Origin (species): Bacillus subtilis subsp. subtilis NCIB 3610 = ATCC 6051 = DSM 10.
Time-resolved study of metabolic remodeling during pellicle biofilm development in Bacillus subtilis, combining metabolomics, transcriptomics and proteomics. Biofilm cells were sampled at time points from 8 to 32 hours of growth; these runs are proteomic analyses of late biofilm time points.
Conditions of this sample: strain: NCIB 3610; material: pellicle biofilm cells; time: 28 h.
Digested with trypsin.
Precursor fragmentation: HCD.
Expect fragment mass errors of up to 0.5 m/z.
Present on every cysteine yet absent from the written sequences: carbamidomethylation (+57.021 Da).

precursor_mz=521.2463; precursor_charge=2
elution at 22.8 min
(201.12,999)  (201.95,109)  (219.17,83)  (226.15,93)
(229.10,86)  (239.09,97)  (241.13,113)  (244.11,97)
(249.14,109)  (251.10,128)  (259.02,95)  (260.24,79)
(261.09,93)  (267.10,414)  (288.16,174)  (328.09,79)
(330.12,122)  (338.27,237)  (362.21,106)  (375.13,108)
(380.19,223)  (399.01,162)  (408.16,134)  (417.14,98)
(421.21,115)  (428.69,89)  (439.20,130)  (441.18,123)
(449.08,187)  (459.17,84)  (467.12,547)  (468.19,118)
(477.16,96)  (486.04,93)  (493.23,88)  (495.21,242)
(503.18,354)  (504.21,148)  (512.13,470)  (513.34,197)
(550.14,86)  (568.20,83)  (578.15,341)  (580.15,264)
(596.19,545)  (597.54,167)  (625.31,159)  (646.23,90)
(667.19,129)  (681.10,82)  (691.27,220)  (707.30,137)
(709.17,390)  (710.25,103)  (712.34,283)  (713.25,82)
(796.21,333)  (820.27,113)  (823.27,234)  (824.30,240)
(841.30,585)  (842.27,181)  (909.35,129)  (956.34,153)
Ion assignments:
201.12: b2
841.30: y7
796.21: b7
712.34: y6
495.21: y4-NH3
842.27: y7 isotope
625.31: y5
909.35: b8
667.19: b6
330.12: b3
421.21: y7²⁺
375.13: y3
417.14: b4
229.10: y2-NH3
713.25: y6 isotope
What it could be:
  AEESIHELN: very strong
PTMs: none | Chemical formula: C43H68N12O18 | Monoisotopic mass: 1040.4775 Da | Explained intensity: 30% | Bond coverage: 6 of 8 | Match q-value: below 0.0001 | Protein match: Penicillin V acylase (yxeI, P54948) | Taxon: Bacillus subtilis | Neutral mass: 1040.478 Da